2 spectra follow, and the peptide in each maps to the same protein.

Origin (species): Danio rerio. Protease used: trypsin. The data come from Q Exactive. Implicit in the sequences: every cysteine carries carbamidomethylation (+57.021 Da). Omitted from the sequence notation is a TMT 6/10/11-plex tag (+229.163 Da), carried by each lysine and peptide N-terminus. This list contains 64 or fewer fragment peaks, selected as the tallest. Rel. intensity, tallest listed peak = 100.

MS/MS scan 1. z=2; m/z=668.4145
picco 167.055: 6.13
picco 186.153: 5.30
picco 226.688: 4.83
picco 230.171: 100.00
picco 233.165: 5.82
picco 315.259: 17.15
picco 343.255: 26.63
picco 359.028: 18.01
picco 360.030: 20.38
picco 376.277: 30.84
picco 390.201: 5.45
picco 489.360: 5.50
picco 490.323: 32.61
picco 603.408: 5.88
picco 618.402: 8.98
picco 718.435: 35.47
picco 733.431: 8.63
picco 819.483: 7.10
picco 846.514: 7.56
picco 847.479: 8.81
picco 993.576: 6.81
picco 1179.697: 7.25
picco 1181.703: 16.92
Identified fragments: 230.171: tag ion, 315.259: a1, 343.255: b1, 376.277: y1, 489.360: y2, 490.323: b2, 603.408: b3, 618.402: y3, 718.435: b4, 733.431: y4, 819.483: a5, 846.514: y5, 847.479: b5, 993.576: y6
Putative peptide: LFIDELK
Confidence in the match: 99%
Alternatives: none in contention

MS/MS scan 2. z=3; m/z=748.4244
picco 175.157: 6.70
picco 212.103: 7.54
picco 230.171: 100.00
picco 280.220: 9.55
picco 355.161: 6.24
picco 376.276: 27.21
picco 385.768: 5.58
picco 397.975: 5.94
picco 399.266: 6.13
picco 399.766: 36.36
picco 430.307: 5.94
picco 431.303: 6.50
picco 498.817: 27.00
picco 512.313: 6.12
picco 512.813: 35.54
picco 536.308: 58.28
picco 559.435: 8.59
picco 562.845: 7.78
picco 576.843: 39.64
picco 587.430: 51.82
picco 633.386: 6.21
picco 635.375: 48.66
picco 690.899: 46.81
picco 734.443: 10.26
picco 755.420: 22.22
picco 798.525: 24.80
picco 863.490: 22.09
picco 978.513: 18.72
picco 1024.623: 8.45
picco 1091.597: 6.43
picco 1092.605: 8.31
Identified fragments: 212.103: internal PN, 230.171: tag ion, 355.161: internal PEQ, 376.276: y1, 399.766: b3 2+, 512.813: b5 2+, 536.308: y2, 559.435: a1, 576.843: b6 2+, 587.430: b1, 633.386: b7 2+, 635.375: y3, 690.899: b8 2+, 734.443: y4, 755.420: b9 2+, 798.525: b3, 863.490: y5, 978.513: y6, 1024.623: b5, 1091.597: y7, 1092.605: y7 M+1
Putative peptide: KPNPEQLDEVVCK
Confidence in the match: 99%
Alternatives: none in contention

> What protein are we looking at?
Collagen alpha-1(VI) chain (col6a1, A0AB32U3A8).

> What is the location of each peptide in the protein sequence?
LFIDELK (65-71), KPNPEQLDEVVCK (791-803).

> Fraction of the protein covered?
20 of 1045 residues (2%).